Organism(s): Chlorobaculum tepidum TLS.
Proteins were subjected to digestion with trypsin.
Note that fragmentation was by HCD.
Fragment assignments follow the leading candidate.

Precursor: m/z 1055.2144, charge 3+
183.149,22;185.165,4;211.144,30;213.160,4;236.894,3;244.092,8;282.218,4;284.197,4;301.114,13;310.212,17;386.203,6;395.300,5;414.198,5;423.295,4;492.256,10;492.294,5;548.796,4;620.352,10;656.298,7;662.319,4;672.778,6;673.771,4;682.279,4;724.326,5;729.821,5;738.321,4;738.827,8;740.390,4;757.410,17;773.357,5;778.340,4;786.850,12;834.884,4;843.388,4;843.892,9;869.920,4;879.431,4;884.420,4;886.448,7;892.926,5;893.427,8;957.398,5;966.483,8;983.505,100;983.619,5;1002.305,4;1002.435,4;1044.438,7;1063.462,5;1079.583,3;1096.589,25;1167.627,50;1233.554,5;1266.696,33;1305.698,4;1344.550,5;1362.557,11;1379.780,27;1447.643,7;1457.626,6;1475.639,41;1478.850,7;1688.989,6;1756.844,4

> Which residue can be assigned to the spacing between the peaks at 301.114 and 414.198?
Between the peaks lies a gap of 113.084, matching leucine or isoleucine (L/I), for which the residue mass is 113.084.

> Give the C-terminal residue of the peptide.
Arginine, written R.

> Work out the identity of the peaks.
983.505  y8
1167.627  y10
1475.639  b14
1266.696  y11
211.144  internal LP
1379.780  y12
1096.589  y9
183.149  internal LP-CO
757.410  y6
310.212  internal PLV
301.114  b3
786.850  b15++
1362.557  b13
492.256  y8++
620.352  y5
244.092  b2
893.427  b17++ 13C
966.483  y8-NH3
1478.850  y13
1447.643  a14
886.448  y7
1044.438  b9
1688.989  y15
1457.626  b14-H2O
672.778  b13-H2O++
386.203  a4
414.198  b4
1344.550  b13-H2O
892.926  b17++
957.398  b8
492.294  y4
843.388  b16++
213.160  internal LV
284.197  internal LVA
185.165  internal LV-CO
778.340  b15-NH3++
738.321  b14++
548.796  y9++
834.884  b16-NH3++
423.295  internal LPLV
884.420  b17-NH3++
740.390  y6-NH3

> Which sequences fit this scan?
DQGINEYHSSSSGLPLVLVALPEHQGLFR [confident, 99%]

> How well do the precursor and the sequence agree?
By calculation the m/z is 1055.2105, which means an error of +3.7 ppm.

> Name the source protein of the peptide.
Uncharacterized protein (CT2147, Q8KAK9), residues 209 to 237.

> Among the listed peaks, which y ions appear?
y4, y5, y6, y7, y8, y9, y10, y11, y12, y13 and y15.